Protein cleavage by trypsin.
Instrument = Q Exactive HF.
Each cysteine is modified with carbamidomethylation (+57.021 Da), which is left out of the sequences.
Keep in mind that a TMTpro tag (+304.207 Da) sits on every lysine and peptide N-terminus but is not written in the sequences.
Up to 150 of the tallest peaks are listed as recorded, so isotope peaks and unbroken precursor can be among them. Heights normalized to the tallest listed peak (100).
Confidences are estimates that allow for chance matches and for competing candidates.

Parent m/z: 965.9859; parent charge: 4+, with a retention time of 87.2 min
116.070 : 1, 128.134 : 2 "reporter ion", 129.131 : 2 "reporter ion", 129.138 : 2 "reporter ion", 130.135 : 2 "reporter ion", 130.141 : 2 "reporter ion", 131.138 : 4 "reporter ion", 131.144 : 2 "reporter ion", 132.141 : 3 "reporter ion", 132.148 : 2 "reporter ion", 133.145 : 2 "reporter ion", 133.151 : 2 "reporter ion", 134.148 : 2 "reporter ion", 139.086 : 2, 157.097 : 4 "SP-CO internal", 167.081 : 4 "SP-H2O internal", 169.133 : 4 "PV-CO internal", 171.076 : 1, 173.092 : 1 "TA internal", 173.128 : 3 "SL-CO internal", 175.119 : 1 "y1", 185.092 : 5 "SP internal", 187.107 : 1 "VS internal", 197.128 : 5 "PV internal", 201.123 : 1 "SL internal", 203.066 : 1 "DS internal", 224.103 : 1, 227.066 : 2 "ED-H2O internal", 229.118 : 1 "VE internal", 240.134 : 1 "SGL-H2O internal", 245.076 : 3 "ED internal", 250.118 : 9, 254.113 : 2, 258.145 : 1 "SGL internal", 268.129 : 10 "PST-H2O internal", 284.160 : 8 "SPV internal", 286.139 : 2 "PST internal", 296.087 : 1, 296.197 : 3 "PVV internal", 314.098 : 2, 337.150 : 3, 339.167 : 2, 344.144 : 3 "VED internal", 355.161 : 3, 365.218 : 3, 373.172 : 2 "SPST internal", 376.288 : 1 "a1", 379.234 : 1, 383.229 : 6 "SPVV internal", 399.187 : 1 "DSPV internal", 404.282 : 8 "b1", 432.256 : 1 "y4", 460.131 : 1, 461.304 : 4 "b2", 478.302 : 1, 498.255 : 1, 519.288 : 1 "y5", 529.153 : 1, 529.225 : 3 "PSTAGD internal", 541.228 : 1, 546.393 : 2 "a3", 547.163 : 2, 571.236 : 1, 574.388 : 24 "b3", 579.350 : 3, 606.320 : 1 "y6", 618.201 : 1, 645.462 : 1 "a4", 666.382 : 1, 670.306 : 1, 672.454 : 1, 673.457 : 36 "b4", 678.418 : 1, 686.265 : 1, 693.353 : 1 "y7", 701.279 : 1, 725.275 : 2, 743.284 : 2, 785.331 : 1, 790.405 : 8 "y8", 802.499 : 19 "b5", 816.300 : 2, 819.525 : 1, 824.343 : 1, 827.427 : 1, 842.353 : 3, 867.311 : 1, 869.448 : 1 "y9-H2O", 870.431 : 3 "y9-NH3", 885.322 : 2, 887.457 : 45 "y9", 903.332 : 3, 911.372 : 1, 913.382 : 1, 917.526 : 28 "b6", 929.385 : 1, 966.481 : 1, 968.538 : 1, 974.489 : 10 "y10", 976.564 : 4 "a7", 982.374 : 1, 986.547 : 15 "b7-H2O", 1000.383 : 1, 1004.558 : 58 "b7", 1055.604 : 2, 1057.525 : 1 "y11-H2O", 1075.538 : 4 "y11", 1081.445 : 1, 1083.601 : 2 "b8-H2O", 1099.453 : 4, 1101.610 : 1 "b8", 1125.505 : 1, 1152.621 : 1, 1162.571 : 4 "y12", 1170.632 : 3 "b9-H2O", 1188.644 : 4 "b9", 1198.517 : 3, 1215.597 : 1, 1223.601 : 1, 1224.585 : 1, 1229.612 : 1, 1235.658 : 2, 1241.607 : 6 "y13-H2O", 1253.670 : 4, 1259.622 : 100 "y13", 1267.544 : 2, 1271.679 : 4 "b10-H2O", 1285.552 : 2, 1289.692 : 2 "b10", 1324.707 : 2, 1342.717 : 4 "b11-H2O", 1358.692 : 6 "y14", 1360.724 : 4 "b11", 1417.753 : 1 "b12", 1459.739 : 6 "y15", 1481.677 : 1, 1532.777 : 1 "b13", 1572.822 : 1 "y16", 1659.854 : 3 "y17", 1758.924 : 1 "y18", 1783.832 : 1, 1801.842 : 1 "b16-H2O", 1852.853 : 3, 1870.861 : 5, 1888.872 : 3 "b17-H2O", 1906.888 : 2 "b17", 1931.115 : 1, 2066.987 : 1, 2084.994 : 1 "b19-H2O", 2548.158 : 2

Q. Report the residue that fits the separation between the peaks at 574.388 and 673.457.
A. They sit 99.069 apart, and that matches valine (V) (residue mass 99.068).

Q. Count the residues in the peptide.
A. Residue count: 37.

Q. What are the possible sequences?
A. VGLVEDSPSTAGDGDDSPVVSLTVPSTSPPSSSGLSR
Certainty: confident, 99%
Other possibilities: none close

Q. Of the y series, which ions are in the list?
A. y1, y4, y5, y6, y7, y8, y9, y10, y11, y12, y13, y14, y15, y16, y17 and y18.

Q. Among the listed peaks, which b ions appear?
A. b1, b2, b3, b4, b5, b6, b7, b8, b9, b10, b11, b12, b13 and b17.

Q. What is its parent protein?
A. Phosphofurin acidic cluster sorting protein 1 (Pacs1, O88588), residues 752 to 788.

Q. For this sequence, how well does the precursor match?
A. Theoretical m/z = 965.9857, thus error = +0.2 ppm.